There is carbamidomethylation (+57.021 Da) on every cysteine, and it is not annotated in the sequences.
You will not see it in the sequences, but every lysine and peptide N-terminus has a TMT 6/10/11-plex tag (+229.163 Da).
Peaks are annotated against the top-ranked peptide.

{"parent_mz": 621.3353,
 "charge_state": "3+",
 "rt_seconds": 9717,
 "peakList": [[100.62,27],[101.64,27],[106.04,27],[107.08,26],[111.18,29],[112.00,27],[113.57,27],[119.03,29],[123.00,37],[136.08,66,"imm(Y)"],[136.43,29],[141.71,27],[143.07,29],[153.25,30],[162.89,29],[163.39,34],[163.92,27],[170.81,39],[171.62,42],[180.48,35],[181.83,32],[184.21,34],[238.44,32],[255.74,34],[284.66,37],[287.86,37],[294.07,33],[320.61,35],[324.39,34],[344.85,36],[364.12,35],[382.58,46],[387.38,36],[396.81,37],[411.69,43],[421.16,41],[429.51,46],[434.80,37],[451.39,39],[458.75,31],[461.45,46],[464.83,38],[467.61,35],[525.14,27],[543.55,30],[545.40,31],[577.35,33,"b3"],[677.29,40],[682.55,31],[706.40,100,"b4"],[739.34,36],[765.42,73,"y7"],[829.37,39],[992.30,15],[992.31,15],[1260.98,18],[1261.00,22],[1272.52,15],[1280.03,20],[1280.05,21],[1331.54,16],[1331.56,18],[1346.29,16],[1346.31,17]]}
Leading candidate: TVFEYVEPLPEGPR
Posterior probability: 60%
Precursor neutral mass: 1860.984 Da

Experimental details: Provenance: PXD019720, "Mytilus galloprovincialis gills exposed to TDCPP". Sampled organism(s): Mytilus galloprovincialis. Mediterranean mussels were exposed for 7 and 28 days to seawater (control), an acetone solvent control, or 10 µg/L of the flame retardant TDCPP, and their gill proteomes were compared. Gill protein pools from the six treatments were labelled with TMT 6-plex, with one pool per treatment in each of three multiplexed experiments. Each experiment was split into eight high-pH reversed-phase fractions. The sample: run type: fraction series; material: gills; mixed conditions: control, solvent control (acetone) and TDCPP 10 µg/L at 7 and 28 days; extract: high pH reversed-phase peptide fraction; fraction: fraction 3. For digestion, trypsin was used. Acquisition instrument: LTQ Orbitrap Elite.